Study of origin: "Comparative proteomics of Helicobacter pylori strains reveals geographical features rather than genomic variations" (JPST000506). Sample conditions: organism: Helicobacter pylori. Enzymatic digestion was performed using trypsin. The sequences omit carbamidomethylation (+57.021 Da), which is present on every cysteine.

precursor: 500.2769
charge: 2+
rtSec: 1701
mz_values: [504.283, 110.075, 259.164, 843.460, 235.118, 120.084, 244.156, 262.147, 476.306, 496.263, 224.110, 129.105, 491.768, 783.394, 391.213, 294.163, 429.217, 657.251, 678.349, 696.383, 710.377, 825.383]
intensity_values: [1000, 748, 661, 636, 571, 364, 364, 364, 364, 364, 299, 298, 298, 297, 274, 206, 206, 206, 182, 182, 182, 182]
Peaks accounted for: 262.147: y(2) +SR | 496.263: y(4) +PH | 696.383: y(6) +SL | 843.460: y(7) +F | 391.213: b(3) +RFS | 504.283: b(4) +L | 491.768: parent-17^2 | 235.118: int(PH) | 120.084: imm. F
Top candidate: RFSLPHSR
ID confidence: confident
Modified residues: none
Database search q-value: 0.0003